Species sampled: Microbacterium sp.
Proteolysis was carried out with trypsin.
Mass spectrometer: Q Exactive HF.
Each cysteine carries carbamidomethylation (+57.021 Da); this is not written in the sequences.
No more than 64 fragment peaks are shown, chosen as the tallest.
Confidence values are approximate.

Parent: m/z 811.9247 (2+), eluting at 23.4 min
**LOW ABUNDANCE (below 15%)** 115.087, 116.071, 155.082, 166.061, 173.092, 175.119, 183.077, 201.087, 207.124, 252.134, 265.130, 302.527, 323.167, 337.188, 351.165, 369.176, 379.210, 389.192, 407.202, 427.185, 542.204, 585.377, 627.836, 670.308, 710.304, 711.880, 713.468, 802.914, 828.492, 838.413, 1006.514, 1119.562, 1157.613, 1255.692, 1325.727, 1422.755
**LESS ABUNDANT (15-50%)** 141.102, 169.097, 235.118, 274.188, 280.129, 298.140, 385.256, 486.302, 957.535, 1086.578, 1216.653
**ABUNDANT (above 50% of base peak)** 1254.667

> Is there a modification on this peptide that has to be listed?
No, nothing to report.

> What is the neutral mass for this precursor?
1621.835 Da, i.e. (m/z − 1.00728) × 2.

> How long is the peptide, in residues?
Length: 15 residues.

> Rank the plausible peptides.
EAPAPAEEDKVTPLR - very strong

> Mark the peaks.
141.10 is int AP-CO | 169.10 is int AP | 173.09 is a2 | 175.12 is y1 | 183.08 is b2-H2O | 201.09 is b2 | 280.13 is b3-H2O | 298.14 is b3 | 337.19 is int APAP | 351.17 is b4-H2O | 369.18 is b4 | 385.26 is y3 | 486.30 is y4 | 585.38 is y5 | 627.84 is y11++ | 670.31 is int PAEEDK | 711.88 is y13++ | 713.47 is y6 | 802.91 is precursor-H2O++ | 828.49 is y7 | 957.54 is y8 | 1086.58 is y9 | 1157.61 is y10 | 1254.67 is y11 | 1422.76 is y13

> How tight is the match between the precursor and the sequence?
Using the theoretical m/z of 811.9229, one obtains an error of +2.3 ppm.

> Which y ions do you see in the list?
y1, y3, y4, y5, y6, y7, y8, y9, y10, y11 and y13.